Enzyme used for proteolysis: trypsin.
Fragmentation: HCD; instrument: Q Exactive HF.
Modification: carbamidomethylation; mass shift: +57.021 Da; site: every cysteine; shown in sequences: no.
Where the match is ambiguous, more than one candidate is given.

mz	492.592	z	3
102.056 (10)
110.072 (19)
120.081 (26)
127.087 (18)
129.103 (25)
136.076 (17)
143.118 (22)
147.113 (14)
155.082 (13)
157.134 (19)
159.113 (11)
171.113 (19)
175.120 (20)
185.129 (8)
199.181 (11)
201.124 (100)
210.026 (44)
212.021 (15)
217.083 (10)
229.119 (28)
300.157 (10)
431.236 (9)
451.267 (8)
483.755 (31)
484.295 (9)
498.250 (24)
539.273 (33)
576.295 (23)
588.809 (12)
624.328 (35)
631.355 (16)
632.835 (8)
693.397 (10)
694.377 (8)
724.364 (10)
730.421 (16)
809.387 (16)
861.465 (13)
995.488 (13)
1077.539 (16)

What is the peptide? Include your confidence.
- DIAVSEMVEQAKR	0.99

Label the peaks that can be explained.
  102.056 immonium E
  143.118 int(AV-CO)
  157.134 int(IA-CO)
  171.113 int(AV)
  175.120 y1
  185.129 int(IA)
  201.124 a2
  217.083 int(SE)
  229.119 b2
  300.157 b3
  431.236 y7 2+
  539.273 y9 2+
  588.809 y10 2+
  624.328 y11 2+
  631.355 y5
  730.421 y6
  861.465 y7
  1077.539 y9

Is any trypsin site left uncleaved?
1, C-terminal to K12.

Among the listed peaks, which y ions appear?
y1, y5, y6, y7, y9, y10 and y11.

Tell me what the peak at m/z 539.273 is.
Ion: y9 2+. m/z: 539.273. Corresponds to the last 9 residues (SEMVEQAKR), charge 2+.